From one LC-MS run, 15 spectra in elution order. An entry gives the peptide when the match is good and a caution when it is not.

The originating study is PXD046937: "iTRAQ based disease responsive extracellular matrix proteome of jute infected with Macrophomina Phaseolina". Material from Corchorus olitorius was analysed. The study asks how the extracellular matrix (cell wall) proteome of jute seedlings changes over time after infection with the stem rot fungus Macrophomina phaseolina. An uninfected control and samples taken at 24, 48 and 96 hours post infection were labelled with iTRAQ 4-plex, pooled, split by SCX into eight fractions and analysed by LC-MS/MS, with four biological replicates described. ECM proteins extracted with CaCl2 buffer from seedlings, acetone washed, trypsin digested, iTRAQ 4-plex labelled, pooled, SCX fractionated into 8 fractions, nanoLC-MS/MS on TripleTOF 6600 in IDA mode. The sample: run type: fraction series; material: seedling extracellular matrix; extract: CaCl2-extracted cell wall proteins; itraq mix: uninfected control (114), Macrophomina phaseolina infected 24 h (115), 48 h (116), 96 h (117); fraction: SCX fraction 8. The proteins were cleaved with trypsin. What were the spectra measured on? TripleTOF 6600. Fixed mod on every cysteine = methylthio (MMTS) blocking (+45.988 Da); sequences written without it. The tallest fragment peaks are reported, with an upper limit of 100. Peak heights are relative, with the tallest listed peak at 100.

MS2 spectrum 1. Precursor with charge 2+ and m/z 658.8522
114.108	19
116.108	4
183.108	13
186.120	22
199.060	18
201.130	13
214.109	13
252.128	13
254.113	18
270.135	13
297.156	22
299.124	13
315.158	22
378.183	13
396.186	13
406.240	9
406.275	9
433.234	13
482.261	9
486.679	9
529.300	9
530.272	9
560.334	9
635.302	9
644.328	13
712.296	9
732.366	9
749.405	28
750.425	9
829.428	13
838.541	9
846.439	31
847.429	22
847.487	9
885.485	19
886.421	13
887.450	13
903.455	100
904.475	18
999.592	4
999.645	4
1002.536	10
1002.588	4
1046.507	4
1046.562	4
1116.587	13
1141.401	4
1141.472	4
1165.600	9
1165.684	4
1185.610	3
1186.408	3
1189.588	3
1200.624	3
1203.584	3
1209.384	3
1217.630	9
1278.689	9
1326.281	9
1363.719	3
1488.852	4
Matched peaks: y6 = 749.405 | y7 +P = 846.439 | y8 +G = 903.455 | y9 +V = 1002.536 | y10 +N = 1116.587 | y11 +T = 1217.630 | b2 +VT = 201.130 | b3 +N = 315.158 | y5-NH3 = 635.302 | y6-NH3 = 732.366 | y7-NH3 = 829.428 | y8-H2O = 885.485 | y8-NH3 = 886.421 | y11-NH3 = 1200.624 | b2-H2O = 183.108 | b3-H2O = 297.156 | PPNS internal = 396.186 | y7 isotope = 847.429
Proposed sequence: VTNVGPPNSIYR
How sure: firm
Matched intensity: 48%
Bond coverage: 6 of 11
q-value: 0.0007
Neutral mass: 1315.690 Da
Residues whose order the peaks leave open: P7-R12

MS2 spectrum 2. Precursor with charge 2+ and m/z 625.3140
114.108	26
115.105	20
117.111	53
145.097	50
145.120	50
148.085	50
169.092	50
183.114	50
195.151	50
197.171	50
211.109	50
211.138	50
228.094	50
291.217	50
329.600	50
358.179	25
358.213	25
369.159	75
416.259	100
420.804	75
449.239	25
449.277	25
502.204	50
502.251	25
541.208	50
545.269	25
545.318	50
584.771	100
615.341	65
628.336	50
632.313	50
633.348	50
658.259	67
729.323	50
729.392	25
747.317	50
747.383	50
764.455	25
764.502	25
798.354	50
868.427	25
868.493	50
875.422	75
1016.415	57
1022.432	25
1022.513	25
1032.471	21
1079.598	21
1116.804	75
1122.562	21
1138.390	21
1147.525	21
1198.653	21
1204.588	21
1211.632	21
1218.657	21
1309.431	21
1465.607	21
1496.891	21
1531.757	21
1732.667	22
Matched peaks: y4 = 416.259 | y5 +E = 545.318 | y6 +S = 632.313 | y7 +D = 747.383 | y9 +GA = 875.422 | y10 +F = 1022.513 | b2-NH3 = 211.109 | b3-NH3 = 358.179
Proposed sequence: INFGADSEAAVR
How sure: good
Matched intensity: 17%
Bond coverage: 6 of 11
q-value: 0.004
Neutral mass: 1248.613 Da
Residues whose order the peaks leave open: I1-N2, G4-A5, A9-R12

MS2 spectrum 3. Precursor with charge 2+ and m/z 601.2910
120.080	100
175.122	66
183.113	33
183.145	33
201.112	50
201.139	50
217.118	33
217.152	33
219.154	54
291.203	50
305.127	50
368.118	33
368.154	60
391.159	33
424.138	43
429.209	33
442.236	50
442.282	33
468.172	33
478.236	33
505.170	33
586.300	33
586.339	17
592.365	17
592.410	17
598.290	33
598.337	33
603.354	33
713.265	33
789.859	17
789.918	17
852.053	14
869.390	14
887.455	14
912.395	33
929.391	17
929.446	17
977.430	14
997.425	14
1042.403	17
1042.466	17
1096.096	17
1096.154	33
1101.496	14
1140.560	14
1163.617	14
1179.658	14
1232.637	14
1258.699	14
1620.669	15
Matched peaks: no ion series assigned
Proposed sequence: unidentified
Neutral mass: 1200.567 Da

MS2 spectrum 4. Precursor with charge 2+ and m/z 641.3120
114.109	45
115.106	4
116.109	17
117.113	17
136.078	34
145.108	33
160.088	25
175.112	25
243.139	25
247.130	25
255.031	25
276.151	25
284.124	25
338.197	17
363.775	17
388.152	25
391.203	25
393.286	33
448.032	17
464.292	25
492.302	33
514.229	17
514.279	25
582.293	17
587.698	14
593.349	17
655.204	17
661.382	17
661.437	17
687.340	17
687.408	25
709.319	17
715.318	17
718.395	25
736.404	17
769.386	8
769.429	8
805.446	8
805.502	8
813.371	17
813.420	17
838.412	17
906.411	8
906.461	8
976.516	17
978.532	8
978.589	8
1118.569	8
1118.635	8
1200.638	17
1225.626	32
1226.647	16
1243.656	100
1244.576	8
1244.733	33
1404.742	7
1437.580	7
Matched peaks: no ion series assigned
Proposed sequence: unidentified
Neutral mass: 1280.609 Da

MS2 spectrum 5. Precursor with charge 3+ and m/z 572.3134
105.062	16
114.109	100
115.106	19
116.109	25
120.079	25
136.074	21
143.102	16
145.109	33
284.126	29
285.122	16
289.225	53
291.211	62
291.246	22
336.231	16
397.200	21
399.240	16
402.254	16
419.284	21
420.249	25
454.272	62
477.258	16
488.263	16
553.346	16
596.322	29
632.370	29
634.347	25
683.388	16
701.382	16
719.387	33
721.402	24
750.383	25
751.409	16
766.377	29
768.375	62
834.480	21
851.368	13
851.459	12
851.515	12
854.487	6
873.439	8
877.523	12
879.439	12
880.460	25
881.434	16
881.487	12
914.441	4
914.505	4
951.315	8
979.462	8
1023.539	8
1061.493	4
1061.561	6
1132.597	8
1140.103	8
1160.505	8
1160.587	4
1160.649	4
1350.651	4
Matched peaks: no ion series assigned
Proposed sequence: no peptide assigned
Neutral mass: 1713.918 Da

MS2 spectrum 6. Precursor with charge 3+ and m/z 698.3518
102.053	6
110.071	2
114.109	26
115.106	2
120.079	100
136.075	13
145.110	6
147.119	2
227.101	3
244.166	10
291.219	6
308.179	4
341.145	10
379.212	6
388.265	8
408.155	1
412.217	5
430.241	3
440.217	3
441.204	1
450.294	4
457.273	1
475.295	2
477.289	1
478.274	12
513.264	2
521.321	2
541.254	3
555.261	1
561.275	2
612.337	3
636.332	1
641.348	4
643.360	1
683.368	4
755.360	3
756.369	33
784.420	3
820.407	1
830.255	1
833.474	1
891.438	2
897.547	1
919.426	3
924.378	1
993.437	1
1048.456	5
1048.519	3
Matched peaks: no ion series assigned
Proposed sequence: no peptide assigned
Neutral mass: 2092.034 Da

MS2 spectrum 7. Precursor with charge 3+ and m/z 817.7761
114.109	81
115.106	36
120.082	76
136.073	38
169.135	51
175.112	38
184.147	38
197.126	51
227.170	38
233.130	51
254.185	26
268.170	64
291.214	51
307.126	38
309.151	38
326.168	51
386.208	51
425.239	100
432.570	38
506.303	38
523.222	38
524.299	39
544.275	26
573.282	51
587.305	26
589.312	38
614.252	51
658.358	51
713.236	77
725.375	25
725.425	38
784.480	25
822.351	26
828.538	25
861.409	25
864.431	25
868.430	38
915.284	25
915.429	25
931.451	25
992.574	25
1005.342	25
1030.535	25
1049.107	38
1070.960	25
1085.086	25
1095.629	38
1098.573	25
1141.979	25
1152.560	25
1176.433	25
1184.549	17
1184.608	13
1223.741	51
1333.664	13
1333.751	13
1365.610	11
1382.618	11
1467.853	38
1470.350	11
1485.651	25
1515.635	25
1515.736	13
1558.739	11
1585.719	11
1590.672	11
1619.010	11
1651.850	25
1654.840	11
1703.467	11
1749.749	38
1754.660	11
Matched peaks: no ion series assigned
Proposed sequence: none found
Neutral mass: 2450.306 Da

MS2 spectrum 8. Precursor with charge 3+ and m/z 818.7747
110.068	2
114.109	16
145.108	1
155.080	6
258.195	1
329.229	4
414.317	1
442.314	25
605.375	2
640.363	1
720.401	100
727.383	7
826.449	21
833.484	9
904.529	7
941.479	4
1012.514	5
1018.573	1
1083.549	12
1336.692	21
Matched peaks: y11 = 1336.692
Proposed sequence: KPKPWKHSEAITKTQLM[Oxidation]QMR
How sure: speculative
Lower-ranked matches: KPKPWKHSEAITKTQLMQM[Oxidation]R [speculative]
Same sequence; the site is what is uncertain.
Neutral mass: 2453.302 Da

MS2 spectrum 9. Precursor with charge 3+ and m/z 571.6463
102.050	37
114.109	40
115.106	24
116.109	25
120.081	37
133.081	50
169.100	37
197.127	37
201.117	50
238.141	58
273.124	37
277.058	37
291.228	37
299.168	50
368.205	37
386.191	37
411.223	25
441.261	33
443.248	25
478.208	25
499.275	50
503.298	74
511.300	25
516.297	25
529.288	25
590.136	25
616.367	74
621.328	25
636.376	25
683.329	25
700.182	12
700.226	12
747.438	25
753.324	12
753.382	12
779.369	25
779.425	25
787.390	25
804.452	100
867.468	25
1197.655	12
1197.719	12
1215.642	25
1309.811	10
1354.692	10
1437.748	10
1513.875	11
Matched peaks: y4 = 503.298 | y5 +L = 616.367 | y6 +M = 747.438 | y7 +G = 804.452 | b2 +LS = 201.117 | b4 +GQ = 386.191 | b5 +I = 499.275 | y7-NH3 = 787.390 | y11-NH3 = 1197.655 | y13-H2O = 1437.748 | b4-H2O = 368.205 | b8-NH3 = 779.369 | GQI internal = 299.168 | IPAE internal = 411.223
Proposed sequence: LSGQIPAELGMLSQLR
How sure: good
Matched intensity: 40%
Bond coverage: 7 of 15
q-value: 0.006
Neutral mass: 1711.917 Da
Residues whose order the peaks leave open: L1-S2, G3-Q4, P6-L9, S13-R16

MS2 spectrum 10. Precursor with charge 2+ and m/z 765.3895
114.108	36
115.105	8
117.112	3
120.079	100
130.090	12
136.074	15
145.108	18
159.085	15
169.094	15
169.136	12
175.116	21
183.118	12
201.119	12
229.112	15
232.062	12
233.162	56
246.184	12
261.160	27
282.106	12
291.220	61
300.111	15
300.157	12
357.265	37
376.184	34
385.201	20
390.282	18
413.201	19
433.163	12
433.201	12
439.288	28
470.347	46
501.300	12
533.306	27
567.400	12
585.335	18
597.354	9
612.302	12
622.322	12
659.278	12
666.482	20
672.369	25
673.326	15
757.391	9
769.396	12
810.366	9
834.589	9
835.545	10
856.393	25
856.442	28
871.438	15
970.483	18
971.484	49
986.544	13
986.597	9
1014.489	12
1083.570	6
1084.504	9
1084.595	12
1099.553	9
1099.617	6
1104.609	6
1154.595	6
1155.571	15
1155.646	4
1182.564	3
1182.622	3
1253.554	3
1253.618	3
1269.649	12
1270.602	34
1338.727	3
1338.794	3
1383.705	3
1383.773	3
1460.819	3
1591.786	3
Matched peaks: y1 +R = 175.116 | y5 = 622.322 | y6 +F = 769.396 | y6++ = 385.201 | y7 +S = 856.442 | y8 +N = 970.483 | y9 +L = 1083.570 | y10 +A = 1154.595 | y11 +D = 1269.649 | b2 +FL = 261.160 | b3 +D = 376.184 | a2 = 233.162 | LDA internal = 300.157 | immonium F = 120.079
Proposed sequence: FLDALNSFTQFAR
How sure: firm
Matched intensity: 29%
Bond coverage: 8 of 12
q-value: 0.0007
Neutral mass: 1528.764 Da
Residues whose order the peaks leave open: F1-L2, T9-A12

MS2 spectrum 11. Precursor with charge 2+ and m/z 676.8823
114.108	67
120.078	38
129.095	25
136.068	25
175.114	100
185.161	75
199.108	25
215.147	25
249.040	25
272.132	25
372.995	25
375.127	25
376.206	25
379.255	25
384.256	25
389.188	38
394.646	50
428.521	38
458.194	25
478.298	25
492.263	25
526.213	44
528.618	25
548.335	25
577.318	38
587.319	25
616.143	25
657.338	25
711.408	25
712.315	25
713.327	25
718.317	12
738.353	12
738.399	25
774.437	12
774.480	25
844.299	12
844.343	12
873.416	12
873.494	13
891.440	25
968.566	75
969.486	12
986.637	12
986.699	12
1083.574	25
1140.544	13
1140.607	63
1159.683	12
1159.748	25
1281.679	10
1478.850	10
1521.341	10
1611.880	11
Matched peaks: y1 +R = 175.114 | y4 +FLL = 548.335 | y5 +Y = 711.408 | y8 +SGL = 968.566 | y9 +D = 1083.574 | y10 +G = 1140.607 | y3-NH3 = 384.256 | a2 = 185.161 | immonium F = 120.078
Proposed sequence: LVGDSGLYFLLR
How sure: firm
Matched intensity: 30%
Bond coverage: 6 of 11
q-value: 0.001
Neutral mass: 1351.750 Da
Residues whose order the peaks leave open: L1-V2, S5-L7, F9-L11

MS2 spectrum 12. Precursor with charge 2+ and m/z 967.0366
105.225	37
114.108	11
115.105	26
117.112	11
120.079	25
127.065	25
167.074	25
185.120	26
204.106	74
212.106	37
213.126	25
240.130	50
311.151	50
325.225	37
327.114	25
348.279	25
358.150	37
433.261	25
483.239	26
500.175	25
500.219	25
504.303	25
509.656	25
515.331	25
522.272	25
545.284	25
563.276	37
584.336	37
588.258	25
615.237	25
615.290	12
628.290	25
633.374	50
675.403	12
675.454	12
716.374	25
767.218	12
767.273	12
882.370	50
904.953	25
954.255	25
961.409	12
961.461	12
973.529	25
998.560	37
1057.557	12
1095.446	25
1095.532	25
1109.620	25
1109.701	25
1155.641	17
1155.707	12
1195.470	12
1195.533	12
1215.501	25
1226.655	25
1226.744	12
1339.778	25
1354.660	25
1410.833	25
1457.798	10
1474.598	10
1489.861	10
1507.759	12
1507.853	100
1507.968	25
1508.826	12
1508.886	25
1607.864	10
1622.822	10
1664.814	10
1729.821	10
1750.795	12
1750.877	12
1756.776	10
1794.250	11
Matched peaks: y6 = 716.374 | y10 = 1155.641 | y12 +AL = 1339.778 | y13 +A = 1410.833 | y14 +P = 1507.853 | b3 +GGP = 212.106 | y5-NH3 = 628.290 | y14-H2O = 1489.861
Proposed sequence: GGPVDPAALVVQLAPMEIR
How sure: good
Matched intensity: 14%
Bond coverage: 6 of 18
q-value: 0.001
Neutral mass: 1932.059 Da
Residues whose order the peaks leave open: G1-P3, V4-D5, A8-L9, V10-L13, A14-R19

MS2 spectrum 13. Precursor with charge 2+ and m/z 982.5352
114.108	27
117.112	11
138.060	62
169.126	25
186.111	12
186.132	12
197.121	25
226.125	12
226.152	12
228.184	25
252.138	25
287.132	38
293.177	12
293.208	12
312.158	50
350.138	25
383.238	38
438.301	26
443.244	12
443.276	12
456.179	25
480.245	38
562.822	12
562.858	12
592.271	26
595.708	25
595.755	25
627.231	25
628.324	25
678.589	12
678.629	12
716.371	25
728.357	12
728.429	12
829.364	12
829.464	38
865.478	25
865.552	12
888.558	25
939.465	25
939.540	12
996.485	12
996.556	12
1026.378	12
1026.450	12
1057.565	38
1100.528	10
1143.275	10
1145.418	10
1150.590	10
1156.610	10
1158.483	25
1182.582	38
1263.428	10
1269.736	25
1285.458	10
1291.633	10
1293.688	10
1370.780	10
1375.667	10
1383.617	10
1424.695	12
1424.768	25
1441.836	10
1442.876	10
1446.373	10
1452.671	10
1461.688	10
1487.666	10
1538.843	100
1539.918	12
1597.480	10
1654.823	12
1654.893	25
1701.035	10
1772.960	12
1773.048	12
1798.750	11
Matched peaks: y6 = 716.371 | y7 +L = 829.464 | y9 +VE = 1057.565 | y10 +V = 1156.610 | y11 +L = 1269.736 | y12 +T = 1370.780 | y13 +A = 1441.836 | y14 +P = 1538.843 | y5-NH3 = 628.324 | y13-NH3 = 1424.768 | PVD internal = 312.158 | PVDPA internal = 480.245
Proposed sequence: GGPVDPATLVVELAPMEIR
How sure: good
Matched intensity: 26%
Bond coverage: 8 of 18
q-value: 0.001
Neutral mass: 1963.056 Da
Residues whose order the peaks leave open: G1-D5, V11-E12, A14-R19

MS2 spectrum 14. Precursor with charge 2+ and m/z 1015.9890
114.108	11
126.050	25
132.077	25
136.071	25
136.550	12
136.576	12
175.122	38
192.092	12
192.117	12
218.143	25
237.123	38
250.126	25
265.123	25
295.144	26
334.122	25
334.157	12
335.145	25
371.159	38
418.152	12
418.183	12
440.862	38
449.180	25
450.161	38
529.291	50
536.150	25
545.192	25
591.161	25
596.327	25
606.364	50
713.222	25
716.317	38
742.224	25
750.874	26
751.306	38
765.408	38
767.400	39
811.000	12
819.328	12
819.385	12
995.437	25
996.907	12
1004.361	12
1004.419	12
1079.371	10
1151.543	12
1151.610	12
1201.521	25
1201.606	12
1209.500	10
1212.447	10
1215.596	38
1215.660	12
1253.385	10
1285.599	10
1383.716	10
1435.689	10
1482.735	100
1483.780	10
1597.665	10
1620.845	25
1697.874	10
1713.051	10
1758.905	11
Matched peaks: no ion series assigned
Proposed sequence: none found
Neutral mass: 2029.963 Da

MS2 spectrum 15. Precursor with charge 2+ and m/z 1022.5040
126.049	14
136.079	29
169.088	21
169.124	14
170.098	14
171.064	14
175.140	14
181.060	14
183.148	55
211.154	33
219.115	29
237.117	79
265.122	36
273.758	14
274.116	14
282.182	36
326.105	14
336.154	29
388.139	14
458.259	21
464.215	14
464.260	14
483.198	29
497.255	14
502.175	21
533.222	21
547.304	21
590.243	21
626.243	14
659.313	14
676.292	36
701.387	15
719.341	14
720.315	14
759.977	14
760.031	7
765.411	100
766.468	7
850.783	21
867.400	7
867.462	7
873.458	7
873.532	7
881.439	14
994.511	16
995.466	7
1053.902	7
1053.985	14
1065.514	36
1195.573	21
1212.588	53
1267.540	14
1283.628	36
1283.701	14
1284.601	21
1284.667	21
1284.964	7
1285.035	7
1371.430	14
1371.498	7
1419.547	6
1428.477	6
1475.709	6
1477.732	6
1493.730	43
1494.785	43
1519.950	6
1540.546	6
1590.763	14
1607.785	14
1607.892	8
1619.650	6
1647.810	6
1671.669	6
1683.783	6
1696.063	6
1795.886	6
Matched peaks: y5 = 547.304 | y7 +FA = 765.411 | y9 +ND = 994.511 | y10 +A = 1065.514 | y11 +F = 1212.588 | y12 +A = 1283.628 | y14 +PI = 1493.730 | y15 +N = 1607.785 | b2 +TY = 265.122 | b3 +A = 336.154 | y4-H2O = 458.259 | y11-NH3 = 1195.573 | y14-H2O = 1475.709 | y15-NH3 = 1590.763 | y17-H2O++ = 881.439 | b5-H2O = 533.222 | a2 = 237.117 | PIA internal = 282.182
Proposed sequence: TYATNPIAFANDFAAAMVR
How sure: firm
Matched intensity: 41%
Bond coverage: 10 of 18
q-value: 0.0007
Neutral mass: 2042.993 Da
Residues whose order the peaks leave open: T1-Y2, P6-I7, N11-D12, F13-A14, A15-R19